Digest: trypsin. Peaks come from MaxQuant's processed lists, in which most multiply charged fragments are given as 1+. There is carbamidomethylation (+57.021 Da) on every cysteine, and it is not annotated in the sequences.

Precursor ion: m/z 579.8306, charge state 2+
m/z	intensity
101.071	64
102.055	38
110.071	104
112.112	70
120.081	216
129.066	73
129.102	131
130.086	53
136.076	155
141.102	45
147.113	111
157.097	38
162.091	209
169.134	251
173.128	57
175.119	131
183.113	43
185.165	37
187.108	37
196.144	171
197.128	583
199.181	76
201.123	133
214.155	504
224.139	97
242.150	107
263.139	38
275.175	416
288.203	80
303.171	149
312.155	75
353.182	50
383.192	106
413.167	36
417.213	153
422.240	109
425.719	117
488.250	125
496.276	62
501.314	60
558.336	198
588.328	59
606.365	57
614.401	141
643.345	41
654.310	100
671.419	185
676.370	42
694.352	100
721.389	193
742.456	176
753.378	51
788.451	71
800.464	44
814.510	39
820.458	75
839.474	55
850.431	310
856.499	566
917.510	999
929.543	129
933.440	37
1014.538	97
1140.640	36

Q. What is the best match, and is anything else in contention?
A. QIPVDAIFQK
Est. probability: 99%

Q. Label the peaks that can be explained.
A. a1 101.071; imm(F) 120.081; y1-H2O 129.102; y1-NH3 130.086; y1 147.113; a2 214.155; b2-H2O 224.139; b2 242.150; y2 275.175; int. PVD 312.155; int. PVDA 383.192; y3 422.240; int. PVDAI 496.276; y5 606.365; int. PVDAIF 643.345; y6 721.389; y7 820.458; y8 917.510

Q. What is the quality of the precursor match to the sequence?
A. The m/z should be 579.8295 in theory, so the error is +1.9 ppm.

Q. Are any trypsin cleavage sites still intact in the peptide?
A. There are none.

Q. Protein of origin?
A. 60S ribosomal protein L3-2 (LOC104231064, A0A1U7WQT2, Nicotiana sylvestris), residues 205 to 214; number of other genes with the same peptide: 1.